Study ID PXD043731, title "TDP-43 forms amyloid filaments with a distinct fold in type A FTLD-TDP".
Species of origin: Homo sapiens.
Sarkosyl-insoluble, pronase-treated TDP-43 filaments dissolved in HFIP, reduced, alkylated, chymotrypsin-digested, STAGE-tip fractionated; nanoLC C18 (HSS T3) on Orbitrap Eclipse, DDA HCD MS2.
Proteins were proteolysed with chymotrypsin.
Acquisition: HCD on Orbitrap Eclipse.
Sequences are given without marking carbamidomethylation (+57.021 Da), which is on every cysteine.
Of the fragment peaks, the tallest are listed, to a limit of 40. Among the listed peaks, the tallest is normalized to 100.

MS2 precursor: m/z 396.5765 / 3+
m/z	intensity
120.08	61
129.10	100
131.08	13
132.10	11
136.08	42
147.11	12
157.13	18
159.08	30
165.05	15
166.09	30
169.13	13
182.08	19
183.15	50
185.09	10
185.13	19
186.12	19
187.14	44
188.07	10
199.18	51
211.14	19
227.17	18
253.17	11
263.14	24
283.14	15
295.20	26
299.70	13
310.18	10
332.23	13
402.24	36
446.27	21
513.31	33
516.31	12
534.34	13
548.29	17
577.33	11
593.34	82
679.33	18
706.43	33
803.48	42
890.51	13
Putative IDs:
* ILASPIFNGKK - 99%
Modified residues: none
Formula: C56H94N14O14
Monoisotopic mass: 1186.7074 Da
Explained intensity: 46%
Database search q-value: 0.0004
Protein: Medium-chain acyl-CoA ligase ACSF2, mitochondrial (ACSF2, Q96CM8)
Protein positions: 330-340
Taxon: Homo sapiens
Peptide ends: one end was not made by the enzyme
Residues the ladder does not order: G9-K10
Identified fragments:
  129.10 y1-H2O+
  593.34 y5+
  120.08 Imm-F
  199.18 a2+
  803.48 y7+
  402.24 y7++
  706.43 y6+
  446.27 y4+
  227.17 b2+
  890.51 y8+
  332.23 y3+
  147.11 y1+